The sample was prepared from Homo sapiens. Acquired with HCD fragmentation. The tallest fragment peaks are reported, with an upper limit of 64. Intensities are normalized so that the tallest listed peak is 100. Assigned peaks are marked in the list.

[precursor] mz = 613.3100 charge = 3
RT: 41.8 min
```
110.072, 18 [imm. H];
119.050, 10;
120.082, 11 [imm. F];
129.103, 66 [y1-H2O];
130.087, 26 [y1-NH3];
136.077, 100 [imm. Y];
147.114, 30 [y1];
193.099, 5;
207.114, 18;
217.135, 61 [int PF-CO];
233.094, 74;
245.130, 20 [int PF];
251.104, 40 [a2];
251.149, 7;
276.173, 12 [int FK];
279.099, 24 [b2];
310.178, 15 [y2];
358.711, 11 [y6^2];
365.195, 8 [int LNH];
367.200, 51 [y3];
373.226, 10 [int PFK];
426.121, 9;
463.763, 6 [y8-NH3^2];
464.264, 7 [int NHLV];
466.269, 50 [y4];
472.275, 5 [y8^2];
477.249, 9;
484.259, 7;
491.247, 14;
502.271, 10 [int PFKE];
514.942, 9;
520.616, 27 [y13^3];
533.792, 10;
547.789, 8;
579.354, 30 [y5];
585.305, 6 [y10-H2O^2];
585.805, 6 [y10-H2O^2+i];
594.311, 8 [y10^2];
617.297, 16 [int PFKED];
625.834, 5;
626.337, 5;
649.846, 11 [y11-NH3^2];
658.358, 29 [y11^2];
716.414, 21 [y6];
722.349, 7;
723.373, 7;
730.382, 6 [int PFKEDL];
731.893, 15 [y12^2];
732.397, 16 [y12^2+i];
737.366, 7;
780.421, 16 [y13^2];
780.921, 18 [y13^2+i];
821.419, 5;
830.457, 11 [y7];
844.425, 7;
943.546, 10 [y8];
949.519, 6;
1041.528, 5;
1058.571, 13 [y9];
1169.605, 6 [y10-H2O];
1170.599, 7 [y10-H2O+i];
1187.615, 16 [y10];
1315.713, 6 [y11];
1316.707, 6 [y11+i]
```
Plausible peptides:
  YDPFKEDLNHLVGYK [99%]
Formula: C86H124N20O25
Calculated mass: 1836.9046 Da
Share of listed intensity explained: 79%
Bonds covered: 13 of 14
Precursor neutral mass: 1836.908 Da